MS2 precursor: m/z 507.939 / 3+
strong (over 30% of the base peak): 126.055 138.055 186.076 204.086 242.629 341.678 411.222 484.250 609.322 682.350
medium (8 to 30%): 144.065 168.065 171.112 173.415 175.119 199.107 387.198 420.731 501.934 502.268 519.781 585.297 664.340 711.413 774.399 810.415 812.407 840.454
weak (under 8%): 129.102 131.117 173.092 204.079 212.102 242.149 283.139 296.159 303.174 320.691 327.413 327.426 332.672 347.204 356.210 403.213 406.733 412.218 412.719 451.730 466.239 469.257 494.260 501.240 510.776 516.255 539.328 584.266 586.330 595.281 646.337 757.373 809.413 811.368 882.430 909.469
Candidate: KKPNATAEPTPPDR
P(correct): 0.99
Runners-up: -
Chemical formula: C65H108N20O22 | Calculated monoisotopic mass: 1520.7947 Da | Share of listed intensity explained: 45% | Cleavages seen: 9 of 13 | Protein's organism: Homo sapiens | Neutral mass: 1520.795 Da | Residues the ladder does not order: P3-A5, P12-D13
Labelled peaks: 129.102 (b(2)++), 171.112 (int(PT-CO)), 173.092 (int(AT)), 175.119 (y(1)), 199.107 (int(PT)), 212.102 (int(PN)), 242.629 (y(4)++), 283.139 (int(PNA)), 296.159 (int(PTP)), 320.691 (b(6)++), 332.672 (y(6)-H2O++), 341.678 (y(6)++), 347.204 (b(7)-H2O++), 356.210 (b(7)++), 387.198 (y(3)), 412.218 (b(8)-NH3++), 420.731 (b(8)++), 466.239 (y(4)-H2O), 469.257 (b(9)++), 484.250 (y(4)), 501.934 (precursor-H2O+++), 502.268 (precursor-H2O+++ M+1), 510.776 (b(10)-H2O++), 519.781 (b(10)++), 539.328 (b(5)), 584.266 (int(PNATAE)), 585.297 (y(5)), 664.340 (y(6)-H2O), 682.350 (y(6)), 711.413 (b(7)), 840.454 (b(8)), 882.430 (y(8))

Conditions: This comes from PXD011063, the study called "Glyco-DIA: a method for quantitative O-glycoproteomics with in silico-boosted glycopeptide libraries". The origin of the sample is Homo sapiens. Method development for quantitative O-glycoproteomics using data-independent acquisition with a spectral library of core1 O-glycopeptides built from cell lines and human serum. Sample conditions: material: cells; extract: tryptic digest, VVA lectin enrichment (Tn glycopeptides). Proteolysis: trypsin. Instrument used: Orbitrap Fusion. Fragmentation used: HCD.